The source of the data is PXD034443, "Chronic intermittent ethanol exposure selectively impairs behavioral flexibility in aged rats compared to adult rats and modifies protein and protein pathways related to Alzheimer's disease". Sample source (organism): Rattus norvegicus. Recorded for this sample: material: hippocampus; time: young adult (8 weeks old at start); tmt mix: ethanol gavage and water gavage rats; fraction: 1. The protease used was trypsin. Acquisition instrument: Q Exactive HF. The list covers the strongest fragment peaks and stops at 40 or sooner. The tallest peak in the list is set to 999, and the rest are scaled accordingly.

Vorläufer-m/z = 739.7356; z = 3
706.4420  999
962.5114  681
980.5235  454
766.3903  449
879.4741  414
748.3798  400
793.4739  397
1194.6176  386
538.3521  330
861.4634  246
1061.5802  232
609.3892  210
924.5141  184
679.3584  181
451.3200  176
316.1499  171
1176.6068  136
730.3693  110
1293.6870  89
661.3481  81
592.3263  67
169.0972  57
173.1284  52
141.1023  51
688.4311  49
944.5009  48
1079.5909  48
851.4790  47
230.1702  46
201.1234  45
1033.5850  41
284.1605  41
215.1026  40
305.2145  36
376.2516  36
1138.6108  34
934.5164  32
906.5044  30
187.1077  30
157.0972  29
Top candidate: (tmtpro)-ADTSSLTVDVMSPASK(tmtpro) (secure, 99%)
Calculated monoisotopic mass: 2216.1855 Da | Precursor error: -0.3 ppm | Cleavages seen: 14 of 15 | Observed mass: 2216.185 Da | Residues the ladder does not order: D2-T3
Peak annotations:
* 141.1023 = internal PA-CO
* 169.0972 = internal PA
* 173.1284 = internal SL-CO
* 187.1077 = internal VD-CO
* 201.1234 = internal SL
* 215.1026 = internal VD
* 305.2145 = intact tag
* 316.1499 = internal TVD
* 376.2516 = b1
* 451.3200 = y1
* 538.3521 = y2
* 592.3263 = b3
* 609.3892 = y3
* 661.3481 = b4-H2O
* 679.3584 = b4
* 688.4311 = y4-H2O
* 706.4420 = y4
* 748.3798 = b5-H2O
* 766.3903 = b5
* 793.4739 = y5
* 851.4790 = a6
* 861.4634 = b6-H2O
* 879.4741 = b6
* 906.5044 = y6-H2O
* 924.5141 = y6
* 962.5114 = b7-H2O
* 980.5235 = b7
* 1061.5802 = b8-H2O
* 1079.5909 = b8
* 1138.6108 = y8
* 1176.6068 = b9-H2O
* 1194.6176 = b9
* 1293.6870 = b10